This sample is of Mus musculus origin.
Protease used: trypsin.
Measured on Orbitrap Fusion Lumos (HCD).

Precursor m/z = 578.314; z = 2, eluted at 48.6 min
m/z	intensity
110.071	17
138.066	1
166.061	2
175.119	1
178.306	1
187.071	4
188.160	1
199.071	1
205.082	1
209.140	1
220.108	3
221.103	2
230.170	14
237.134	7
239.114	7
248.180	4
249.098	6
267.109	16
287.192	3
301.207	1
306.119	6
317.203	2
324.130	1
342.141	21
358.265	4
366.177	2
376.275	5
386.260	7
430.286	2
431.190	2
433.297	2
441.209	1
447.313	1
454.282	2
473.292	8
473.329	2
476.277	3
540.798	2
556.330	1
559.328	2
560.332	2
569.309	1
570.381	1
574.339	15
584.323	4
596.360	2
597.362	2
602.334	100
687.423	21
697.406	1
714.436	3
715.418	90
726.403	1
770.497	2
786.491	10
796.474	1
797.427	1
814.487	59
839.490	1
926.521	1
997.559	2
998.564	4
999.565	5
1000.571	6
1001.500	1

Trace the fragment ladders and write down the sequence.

The precursor at m/z 578.314 with charge 2+ has a neutral mass of 1154.613 Da.

y series, read from the C-terminus, starting from water plus a proton (19.018):
y ion 205.082: +186.064 = a gap that fits W, or A + D, or E + G (order open)
y ion 342.141: +137.059 = H
y ion 441.209: +99.068 = V
Last y ion to MH+: 714.41 = a gap (residues unknown)

Take a proton (1.007) as the start and read the b series from the N-terminus:
b1 287.192: +286.185 = G with the terminal +229.16
b2 386.260: +99.068 = V
b3 473.292: +87.032 = S
b4 602.334: +129.042 = E
b5 715.418: +113.084 = L/I
b6 814.487: +99.069 = V
Between the last b ion and the whole peptide (MH+ - H2O): 323.12 = a gap that fits H + W (order open)

Putting the steps together: (tmt)-GVSELVH<gap 186.064>. This is not a full sequence. Each L may be isoleucine.

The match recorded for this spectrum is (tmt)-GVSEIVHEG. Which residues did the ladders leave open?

EG accounts for the 186.064 gap (calc. 186.064).
Whole peptide: calculated 1154.613 Da, measured 1154.613.

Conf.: 0.99
Ion assignments: 602.334 = b4 | 715.418 = b5 | 814.487 = b6 | 342.141 = y3 | 687.423 = a5 | 110.071 = H immonium | 267.109 = internal-HE | 574.339 = a4 | 230.170 = intact tag | 786.491 = a6 | 473.292 = b3 | 386.260 = b2 | 239.114 = internal-HE-CO | 237.134 = internal-VH | 249.098 = internal-HE-H2O | 187.071 = y2-H2O | 584.323 = b4-H2O | 358.265 = a2 | 287.192 = b1 | 476.277 = b7^2+ | 366.177 = internal-VHE | 540.798 = b8^2+ | 569.309 = prec-H2O^2+ | 441.209 = y4 | 209.140 = internal-VH-CO | 697.406 = b5-H2O | 205.082 = y2 | 324.130 = y3-H2O | 796.474 = b6-H2O